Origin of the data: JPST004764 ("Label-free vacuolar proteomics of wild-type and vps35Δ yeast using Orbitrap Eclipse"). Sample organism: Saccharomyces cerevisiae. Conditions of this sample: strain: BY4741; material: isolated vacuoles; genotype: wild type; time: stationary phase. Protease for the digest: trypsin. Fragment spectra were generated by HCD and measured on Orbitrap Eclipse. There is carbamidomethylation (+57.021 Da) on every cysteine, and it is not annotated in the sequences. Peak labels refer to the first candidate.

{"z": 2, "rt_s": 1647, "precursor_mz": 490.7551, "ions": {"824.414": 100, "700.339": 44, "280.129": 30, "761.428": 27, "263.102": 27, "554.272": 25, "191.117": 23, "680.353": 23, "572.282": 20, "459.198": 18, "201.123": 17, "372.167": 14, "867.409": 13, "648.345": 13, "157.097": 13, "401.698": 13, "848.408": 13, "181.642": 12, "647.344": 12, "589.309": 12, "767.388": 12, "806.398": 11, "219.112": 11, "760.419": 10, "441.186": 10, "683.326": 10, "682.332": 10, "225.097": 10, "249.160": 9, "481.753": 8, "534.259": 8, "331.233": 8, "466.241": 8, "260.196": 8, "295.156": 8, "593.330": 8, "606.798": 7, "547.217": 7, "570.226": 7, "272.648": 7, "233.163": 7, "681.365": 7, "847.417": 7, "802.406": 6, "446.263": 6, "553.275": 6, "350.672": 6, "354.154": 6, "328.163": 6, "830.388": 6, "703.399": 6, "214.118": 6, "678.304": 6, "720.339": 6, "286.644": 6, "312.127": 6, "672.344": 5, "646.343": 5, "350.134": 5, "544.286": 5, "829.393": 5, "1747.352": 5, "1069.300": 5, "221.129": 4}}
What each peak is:
m/z 260.196: y2 +LK
m/z 331.233: y3 +A
m/z 446.263: y4 +D
m/z 593.330: y5 +F
m/z 680.353: y6 +S
m/z 767.388: y7 +S
m/z 824.414: y8 +G
m/z 157.097: b2 +GV
m/z 214.118: b3 +G
m/z 806.398: y8-H2O
m/z 481.753: p-H2O++
m/z 350.134: SFD internal
Peptide call: GVGSSFDALK [firm]
Molecular formula: C43H69N11O15
Mass error: -1.8 ppm
Bonds covered: 7 of 9
Protein's organism: Saccharomyces cerevisiae
Order taken from the database: G1-V2, L9-K10